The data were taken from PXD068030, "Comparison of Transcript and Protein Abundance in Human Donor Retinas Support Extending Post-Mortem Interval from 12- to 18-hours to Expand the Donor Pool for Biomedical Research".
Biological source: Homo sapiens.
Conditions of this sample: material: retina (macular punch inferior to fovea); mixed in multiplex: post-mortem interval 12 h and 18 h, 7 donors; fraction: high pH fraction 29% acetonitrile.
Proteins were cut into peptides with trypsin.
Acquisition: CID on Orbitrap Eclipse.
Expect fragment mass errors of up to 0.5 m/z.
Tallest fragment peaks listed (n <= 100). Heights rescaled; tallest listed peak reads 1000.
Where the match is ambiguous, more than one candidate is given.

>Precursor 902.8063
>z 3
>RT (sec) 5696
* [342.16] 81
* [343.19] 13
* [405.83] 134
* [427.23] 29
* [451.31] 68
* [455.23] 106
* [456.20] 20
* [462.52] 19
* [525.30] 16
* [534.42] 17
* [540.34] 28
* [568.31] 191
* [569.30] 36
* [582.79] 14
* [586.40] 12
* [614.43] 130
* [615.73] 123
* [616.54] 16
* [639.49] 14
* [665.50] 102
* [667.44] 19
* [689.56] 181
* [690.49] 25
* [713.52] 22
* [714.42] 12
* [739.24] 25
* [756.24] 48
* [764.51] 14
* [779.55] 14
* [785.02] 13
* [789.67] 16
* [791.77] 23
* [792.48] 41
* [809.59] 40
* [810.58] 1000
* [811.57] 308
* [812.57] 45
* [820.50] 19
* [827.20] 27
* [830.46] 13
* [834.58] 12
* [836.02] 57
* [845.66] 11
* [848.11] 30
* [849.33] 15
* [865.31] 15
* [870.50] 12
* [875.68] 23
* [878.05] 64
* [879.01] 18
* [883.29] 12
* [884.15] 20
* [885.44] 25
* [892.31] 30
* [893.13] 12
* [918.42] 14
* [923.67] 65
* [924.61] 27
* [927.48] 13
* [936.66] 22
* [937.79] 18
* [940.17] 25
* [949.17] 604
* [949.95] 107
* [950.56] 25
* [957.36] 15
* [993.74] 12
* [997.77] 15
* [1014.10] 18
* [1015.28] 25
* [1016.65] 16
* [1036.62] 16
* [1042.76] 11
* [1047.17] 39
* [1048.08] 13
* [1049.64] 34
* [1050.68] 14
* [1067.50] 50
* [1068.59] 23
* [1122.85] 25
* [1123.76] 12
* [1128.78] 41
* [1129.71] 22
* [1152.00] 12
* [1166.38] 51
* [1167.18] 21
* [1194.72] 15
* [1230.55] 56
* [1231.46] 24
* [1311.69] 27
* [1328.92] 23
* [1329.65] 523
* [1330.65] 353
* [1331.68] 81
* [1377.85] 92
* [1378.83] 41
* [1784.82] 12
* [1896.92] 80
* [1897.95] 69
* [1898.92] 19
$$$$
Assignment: [TMTpro]-WDGEGSMYVPEDLLPVYK[TMTpro]
How sure: secure
PTMs: a TMTpro tag on the N-terminus and a TMTpro tag on K18
Chemical formula: C113[13C]14H190N22[15N]4O36S
Theoretical neutral mass: 2705.3908 Da
Mass error: +2.3 ppm
Cleavages seen: 10 of 17
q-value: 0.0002
From protein: Pyridoxal kinase (PDXK, O00764)
Measured neutral mass: 2705.397 Da
Peak annotations:
y4(2+) 405.83
y1 451.31
y2 614.43
b8(2+) 615.73
b9(2+) 665.50
y9(2+) 689.56
y3 713.52
y3 isotope 714.42
y10(2+) 739.24
b4 792.48
y4 810.58
y4 isotope 811.57
b12(2+) 836.02
y5 923.67
y5 isotope 924.61
b14-18(2+) 940.17
b14(2+) 949.17
b16(2+) 1047.17
b7 1067.50
b7 isotope 1068.59
b17(2+) 1128.78
b8 1230.55
b8 isotope 1231.46
b9-18 1311.69
b9 1329.65
b9 isotope 1330.65
y9 1377.85
y9 isotope 1378.83
b14 1896.92
b14 isotope 1897.95